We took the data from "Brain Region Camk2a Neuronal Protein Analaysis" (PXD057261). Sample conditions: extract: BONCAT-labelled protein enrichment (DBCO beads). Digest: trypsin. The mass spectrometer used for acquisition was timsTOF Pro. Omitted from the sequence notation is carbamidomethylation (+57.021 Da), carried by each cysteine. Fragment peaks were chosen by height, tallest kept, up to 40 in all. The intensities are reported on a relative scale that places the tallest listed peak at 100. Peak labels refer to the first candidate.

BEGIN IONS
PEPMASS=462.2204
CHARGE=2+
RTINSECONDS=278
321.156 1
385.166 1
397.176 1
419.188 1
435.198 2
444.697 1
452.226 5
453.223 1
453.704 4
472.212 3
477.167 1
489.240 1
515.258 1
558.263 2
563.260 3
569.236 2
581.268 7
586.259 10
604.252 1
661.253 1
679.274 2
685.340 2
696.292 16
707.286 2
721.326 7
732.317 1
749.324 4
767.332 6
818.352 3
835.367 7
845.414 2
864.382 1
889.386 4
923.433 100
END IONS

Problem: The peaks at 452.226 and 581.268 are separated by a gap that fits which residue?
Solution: A gap of 129.042 fits glutamate (E), residue mass 129.043.

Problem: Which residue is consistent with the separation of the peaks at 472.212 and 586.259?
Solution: For a gap of 114.047, the match is asparagine (N), with residue mass 114.043.

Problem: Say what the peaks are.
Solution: 452.226 y3, 581.268 y4, 696.292 y5, 472.212 b4, 586.259 b5, 749.324 b6, 321.156 y2-NH3, 435.198 y3-NH3, 563.260 y4-H2O, 679.274 y5-NH3, 835.367 y6-NH3, 569.236 b5-NH3, 558.263 a5, 721.326 a6, 453.704 prec-NH3++, 923.433 prec

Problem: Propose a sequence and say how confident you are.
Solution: ARDENYR, probability 0.99